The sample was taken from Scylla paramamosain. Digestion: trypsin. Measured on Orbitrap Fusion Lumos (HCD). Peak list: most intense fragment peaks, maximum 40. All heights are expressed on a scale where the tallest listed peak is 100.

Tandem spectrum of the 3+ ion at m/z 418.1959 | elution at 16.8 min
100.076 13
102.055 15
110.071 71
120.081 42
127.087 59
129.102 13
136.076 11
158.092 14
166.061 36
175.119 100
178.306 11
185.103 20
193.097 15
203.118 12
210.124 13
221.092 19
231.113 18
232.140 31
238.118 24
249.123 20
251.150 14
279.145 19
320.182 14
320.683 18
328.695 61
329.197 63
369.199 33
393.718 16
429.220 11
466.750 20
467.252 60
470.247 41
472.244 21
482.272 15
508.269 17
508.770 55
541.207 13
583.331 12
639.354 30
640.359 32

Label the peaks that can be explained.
{"y1": 175.119, "y2": 232.140, "y3": 369.199, "y3 2+": 185.103, "y4": 470.247, "y5": 583.331, "b1": 166.061, "b2": 279.145, "b4": 541.207, "y1-NH3": 158.092, "a2": 251.150, "immonium E": 102.055, "immonium H": 110.071}

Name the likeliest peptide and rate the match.
1) [Formyl]-HLM[Oxidation]DELTHGR 0.85